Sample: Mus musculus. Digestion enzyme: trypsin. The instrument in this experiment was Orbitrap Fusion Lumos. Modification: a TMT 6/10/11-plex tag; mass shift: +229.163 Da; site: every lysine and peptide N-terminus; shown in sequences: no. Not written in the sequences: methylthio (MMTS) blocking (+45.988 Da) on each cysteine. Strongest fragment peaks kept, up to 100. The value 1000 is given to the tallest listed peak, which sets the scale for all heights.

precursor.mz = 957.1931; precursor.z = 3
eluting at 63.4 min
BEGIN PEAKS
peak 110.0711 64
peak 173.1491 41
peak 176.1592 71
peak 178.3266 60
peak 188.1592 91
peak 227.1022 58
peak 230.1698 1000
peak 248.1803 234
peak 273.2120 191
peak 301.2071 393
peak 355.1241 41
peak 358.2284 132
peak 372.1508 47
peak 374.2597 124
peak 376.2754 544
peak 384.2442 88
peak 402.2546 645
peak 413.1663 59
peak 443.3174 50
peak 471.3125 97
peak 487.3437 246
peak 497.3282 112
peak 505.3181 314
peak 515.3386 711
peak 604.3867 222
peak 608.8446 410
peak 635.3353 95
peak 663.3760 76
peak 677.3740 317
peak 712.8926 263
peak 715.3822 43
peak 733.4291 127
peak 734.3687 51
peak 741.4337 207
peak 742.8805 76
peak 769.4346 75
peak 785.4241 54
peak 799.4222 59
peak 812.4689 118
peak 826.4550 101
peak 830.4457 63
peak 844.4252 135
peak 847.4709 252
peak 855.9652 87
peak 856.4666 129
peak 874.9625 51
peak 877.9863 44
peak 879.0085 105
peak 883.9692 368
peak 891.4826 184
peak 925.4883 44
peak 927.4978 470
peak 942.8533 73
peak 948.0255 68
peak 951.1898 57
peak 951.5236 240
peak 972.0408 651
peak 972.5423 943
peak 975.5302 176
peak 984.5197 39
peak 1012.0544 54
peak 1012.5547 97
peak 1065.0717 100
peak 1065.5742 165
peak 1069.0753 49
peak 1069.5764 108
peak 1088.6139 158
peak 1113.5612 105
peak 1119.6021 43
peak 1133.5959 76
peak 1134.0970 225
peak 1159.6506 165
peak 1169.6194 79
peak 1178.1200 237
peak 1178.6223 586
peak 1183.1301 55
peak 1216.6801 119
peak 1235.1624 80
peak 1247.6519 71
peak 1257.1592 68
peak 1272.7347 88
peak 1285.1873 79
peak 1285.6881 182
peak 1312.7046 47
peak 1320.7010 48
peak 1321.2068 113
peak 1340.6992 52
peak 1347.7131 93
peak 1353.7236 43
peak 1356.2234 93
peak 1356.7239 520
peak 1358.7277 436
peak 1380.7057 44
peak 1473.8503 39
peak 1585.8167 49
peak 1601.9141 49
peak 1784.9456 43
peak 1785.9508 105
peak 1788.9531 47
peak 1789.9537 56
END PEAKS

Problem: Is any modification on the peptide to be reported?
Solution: No.

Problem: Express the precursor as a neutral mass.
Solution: 2868.557 Da, where the mass equals 3 times (m/z − 1.00728).

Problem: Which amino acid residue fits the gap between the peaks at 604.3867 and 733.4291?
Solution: The difference is 129.0424, which corresponds to glutamate (E), residue mass 129.0426.

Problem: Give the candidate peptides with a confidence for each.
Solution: ATLPEADGERQSILAIQNEVEK (99%)

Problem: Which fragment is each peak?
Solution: 376.2754 = y1; 505.3181 = y2; 604.3867 = y3; 733.4291 = y4; 847.4709 = y5; 975.5302 = y6; 1088.6139 = y7; 1159.6506 = y8; 1272.7347 = y9; 879.0085 = y13++; 972.0408 = y15++; 1065.0717 = y17++; 1178.1200 = y19++; 1285.1873 = y21++; 301.2071 = b1; 402.2546 = b2; 515.3386 = b3; 741.4337 = b5; 812.4689 = b6; 927.4978 = b7; 984.5197 = b8; 1113.5612 = b9; 635.3353 = b10++; 742.8805 = b12++; 799.4222 = b13++; 855.9652 = b14++; 891.4826 = b15++; 948.0255 = b16++; 1012.0544 = b17++; 1069.0753 = b18++; 1133.5959 = b19++; 1183.1301 = b20++; 1247.6519 = b21++; 830.4457 = y5-NH3; 384.2442 = b2-H2O; 497.3282 = b3-H2O; 1380.7057 = b11-NH3; 734.3687 = b12-NH3++; 273.2120 = a1; 374.2597 = a2; 487.3437 = a3; 951.1898 = precursor-H2O+++; 951.5236 = precursor-NH3+++; 227.1022 = int. PE; 372.1508 = int. QNE; 413.1663 = int. PEAD; 230.1698 = intact tag; 856.4666 = b14++ isotope; 972.5423 = y15++ isotope; 1012.5547 = b17++ isotope; 1065.5742 = y17++ isotope; 1069.5764 = b18++ isotope; 1178.6223 = y19++ isotope; 1285.6881 = y21++ isotope